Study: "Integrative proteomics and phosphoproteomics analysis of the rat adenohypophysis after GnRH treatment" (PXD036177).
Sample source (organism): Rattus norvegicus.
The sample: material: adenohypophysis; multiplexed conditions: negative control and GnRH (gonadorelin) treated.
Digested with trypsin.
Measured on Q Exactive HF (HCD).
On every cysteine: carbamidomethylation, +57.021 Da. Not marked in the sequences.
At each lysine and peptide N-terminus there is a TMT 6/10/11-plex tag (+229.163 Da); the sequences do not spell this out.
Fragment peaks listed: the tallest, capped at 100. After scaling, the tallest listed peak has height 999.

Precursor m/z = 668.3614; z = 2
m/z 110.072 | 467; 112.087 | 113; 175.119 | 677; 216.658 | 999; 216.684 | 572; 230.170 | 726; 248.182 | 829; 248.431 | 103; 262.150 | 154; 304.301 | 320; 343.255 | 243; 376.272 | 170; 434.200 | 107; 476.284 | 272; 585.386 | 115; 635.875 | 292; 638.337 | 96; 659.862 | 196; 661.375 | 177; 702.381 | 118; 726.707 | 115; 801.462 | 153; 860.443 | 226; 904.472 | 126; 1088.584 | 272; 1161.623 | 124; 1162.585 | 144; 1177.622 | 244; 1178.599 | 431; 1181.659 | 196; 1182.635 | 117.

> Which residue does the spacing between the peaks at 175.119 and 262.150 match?
The peaks are 87.031 apart, matching serine (S) with residue mass 87.032.

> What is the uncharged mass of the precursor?
It is 1334.708 Da, since (m/z − 1.00728) × 2 gives that value.

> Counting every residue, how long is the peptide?
It contains 9 residues.

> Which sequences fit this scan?
LIECDTLSR, firm

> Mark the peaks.
112.09 R-NH3 immonium
175.12 y1
230.17 tag ion
262.15 y2
343.26 b1
476.28 y4
585.39 b3
860.44 b5
1161.62 b8

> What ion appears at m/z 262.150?
Ion: y2. m/z: 262.150. Corresponds to the last 2 residues (SR), charge 1+.

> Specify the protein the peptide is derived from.
Rho GTPase-activating protein 21 (Arhgap21, A0A8I6GDA1), residues 1718 to 1726 (shared; other genes: 1).

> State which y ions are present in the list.
y1, y2 and y4.